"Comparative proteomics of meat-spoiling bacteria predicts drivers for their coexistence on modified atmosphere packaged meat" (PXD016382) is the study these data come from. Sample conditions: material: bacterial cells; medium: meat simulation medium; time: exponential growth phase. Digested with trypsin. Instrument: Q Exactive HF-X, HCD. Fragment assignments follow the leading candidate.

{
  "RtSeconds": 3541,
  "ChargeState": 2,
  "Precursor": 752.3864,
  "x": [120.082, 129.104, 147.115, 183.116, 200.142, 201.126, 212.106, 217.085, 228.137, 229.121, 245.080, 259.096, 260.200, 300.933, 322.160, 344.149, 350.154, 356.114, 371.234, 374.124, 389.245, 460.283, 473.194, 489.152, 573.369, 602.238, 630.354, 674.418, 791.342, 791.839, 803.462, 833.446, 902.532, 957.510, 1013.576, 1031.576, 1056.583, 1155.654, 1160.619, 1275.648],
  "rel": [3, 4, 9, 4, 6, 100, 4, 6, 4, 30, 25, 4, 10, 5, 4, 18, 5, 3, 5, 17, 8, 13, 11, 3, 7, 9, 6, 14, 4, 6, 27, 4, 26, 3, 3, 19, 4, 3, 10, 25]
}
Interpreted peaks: 147.12 y1, 260.20 y2, 389.25 y3, 460.28 y4, 573.37 y5, 674.42 y6, 803.46 y7, 902.53 y8, 1031.58 y9, 1160.62 y10, 1275.65 y11, 229.12 b2, 344.15 b3, 473.19 b4, 602.24 b5, 129.10 y1-H2O, 371.23 y3-H2O, 201.13 a2, 217.09 int DE-CO, 245.08 int DE, 259.10 int EE, 356.11 int DEE-H2O, 374.12 int DEE
Hits:
* DIDEEVETLAELK (confident, 99%)
Elemental formula: C64H106N14O27 | Error: +15.3 ppm | Backbone bonds with an ion: 11 of 12 | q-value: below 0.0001 | From protein: Trigger factor (tig, A0A4R9CHU2) | Protein's organism: Carnobacterium divergens | Measured neutral mass: 1502.758 Da | Residues whose order the peaks leave open: D1-I2